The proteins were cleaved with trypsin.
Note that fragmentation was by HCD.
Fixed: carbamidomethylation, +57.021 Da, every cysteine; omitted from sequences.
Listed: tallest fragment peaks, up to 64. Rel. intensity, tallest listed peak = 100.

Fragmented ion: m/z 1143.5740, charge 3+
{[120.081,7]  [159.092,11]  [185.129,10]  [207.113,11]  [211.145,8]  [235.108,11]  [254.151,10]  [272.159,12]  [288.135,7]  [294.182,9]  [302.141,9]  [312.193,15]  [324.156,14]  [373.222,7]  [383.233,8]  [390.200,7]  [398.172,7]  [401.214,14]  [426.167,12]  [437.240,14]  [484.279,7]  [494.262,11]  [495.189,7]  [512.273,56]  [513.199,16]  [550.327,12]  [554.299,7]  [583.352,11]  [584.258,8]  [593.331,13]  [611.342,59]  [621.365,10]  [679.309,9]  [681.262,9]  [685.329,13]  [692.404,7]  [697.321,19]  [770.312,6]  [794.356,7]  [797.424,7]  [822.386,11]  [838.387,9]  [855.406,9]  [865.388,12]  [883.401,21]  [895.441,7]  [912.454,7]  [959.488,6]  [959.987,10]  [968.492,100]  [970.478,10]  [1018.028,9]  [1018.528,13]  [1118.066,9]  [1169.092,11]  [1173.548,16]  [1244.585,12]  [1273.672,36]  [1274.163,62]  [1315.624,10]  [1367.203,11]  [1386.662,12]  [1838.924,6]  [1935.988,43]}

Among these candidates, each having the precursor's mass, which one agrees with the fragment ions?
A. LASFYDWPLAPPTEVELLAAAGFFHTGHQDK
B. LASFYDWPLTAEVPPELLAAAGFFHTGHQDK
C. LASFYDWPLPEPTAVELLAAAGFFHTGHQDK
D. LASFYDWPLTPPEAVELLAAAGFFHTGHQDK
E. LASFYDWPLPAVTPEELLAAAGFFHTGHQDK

Answer: B
Counting the matched b and y ions gives 12 for A, 16 for B, 12 for C, 13 for D and 12 for E.

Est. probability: 0.99
Peak annotations:
968.492	y18²⁺
611.342	int(PLTAEV)
512.273	int(PLTAE)
1935.988	y18
883.401	b7
697.321	b6
1173.548	y10
513.199	int(SFYD)
312.193	int(PLT)
437.240	int(PPEL)
324.156	int(PPE)
1018.528	y19²⁺ M+1
685.329	y6
426.167	int(FYD)
1244.585	y11
865.388	b7-H2O
272.159	b3
550.327	int(PPELL)
1386.662	y13
822.386	y7
235.108	int(SF)
207.113	int(SF-CO)
159.092	imm. W
1315.624	y12
254.151	b3-H2O
959.987	y18-NH3²⁺
185.129	b2
621.365	int(PPELLA)
855.406	a7
294.182	int(VPP)
1118.066	y21²⁺
1018.028	y19²⁺
679.309	b6-H2O
211.145	int(PL)
383.233	int(PLTA)
390.200	y3
398.172	int(SFY)
120.081	imm. F
1838.924	y17
959.488	y18-H2O²⁺